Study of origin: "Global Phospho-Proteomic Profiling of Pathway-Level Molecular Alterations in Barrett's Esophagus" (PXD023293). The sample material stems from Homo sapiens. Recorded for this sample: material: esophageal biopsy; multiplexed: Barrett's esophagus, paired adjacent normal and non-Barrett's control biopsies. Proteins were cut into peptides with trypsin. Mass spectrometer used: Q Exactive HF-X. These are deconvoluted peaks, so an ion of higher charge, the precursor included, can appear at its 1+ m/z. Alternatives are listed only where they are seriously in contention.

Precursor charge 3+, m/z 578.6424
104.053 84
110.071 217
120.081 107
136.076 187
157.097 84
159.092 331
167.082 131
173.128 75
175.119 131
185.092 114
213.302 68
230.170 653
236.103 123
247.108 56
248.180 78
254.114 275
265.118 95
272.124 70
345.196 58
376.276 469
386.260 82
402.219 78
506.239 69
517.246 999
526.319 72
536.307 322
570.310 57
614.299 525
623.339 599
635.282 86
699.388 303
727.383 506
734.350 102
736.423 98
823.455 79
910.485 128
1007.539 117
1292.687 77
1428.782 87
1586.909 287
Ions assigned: int(PS-CO) at 157.097 | int(PS-H2O) at 167.082 | int(PS) at 185.092 | intact tag at 230.170 | int(PSS-H2O) at 254.114 | int(PSS) at 272.124 | b1 at 345.196 | y1 at 376.276 | b2 at 402.219 | b3 at 517.246 | y2 at 536.307 | b4 at 614.299 | y3 at 623.339 | a5 at 699.388 | b5 at 727.383 | y4 at 736.423 | y5 at 823.455 | y6 at 910.485 | y7 at 1007.539
Proposed peptides:
1) (+229.16)-DGDPLPSSLSC(+57.02)K(+229.16), 99%
Precursor error: -1.0 ppm; Cleavages seen: 11 of 11; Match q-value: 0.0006; Neutral mass: 1732.905 Da; Stretches of unproven order: none